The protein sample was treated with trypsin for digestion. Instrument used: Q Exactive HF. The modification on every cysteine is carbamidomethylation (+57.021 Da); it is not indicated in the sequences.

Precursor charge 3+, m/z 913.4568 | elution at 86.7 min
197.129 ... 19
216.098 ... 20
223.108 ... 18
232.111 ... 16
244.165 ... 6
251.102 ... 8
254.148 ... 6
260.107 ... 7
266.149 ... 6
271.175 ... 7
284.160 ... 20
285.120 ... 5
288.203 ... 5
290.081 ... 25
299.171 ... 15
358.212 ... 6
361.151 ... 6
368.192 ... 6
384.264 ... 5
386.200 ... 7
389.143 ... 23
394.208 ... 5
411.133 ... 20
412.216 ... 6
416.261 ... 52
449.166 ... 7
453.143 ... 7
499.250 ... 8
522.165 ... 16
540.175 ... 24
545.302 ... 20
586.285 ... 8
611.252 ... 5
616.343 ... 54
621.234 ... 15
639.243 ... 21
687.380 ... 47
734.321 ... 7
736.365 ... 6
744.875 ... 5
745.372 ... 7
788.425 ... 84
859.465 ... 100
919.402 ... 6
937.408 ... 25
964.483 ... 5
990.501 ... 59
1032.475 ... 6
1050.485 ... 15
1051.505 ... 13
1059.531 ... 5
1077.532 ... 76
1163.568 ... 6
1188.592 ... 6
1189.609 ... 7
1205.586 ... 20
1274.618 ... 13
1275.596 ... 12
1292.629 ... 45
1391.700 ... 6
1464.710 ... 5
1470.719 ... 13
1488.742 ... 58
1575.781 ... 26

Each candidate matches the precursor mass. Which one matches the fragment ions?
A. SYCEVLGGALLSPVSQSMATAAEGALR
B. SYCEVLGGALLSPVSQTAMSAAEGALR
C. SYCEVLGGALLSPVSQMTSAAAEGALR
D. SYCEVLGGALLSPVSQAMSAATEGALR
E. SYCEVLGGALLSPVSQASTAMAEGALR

The answer is SYCEVLGGALLSPVSQSMATAAEGALR, option A.

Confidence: 99%
Peak annotations:
mz,ion
288.203,y2
416.261,y4
545.302,y5
616.343,y6
687.380,y7
788.425,y8
859.465,y9
990.501,y10
1077.532,y11
1205.586,y12
1292.629,y13
1391.700,y14
1488.742,y15
744.875,y15(2+)
1575.781,y16
251.102,b2
411.133,b3
540.175,b4
639.243,b5
937.408,b9
1050.485,b10
1163.568,b11
271.175,y2-17
386.200,y8-17(2+)
1059.531,y11-18
1274.618,y13-18
1275.596,y13-17
1470.719,y15-18
736.365,y15-17(2+)
522.165,b4-18
621.234,b5-18
734.321,b6-18
919.402,b9-18
1032.475,b10-18
223.108,a2
611.252,a5
197.129,PV internal
216.098,SQ internal
266.149,SPV-18 internal
284.160,SPV internal
290.081,CE internal
299.171,LGGA internal
412.216,PVSQ internal
453.143,YCE internal
499.250,PVSQS internal
745.372,y15(2+) M+1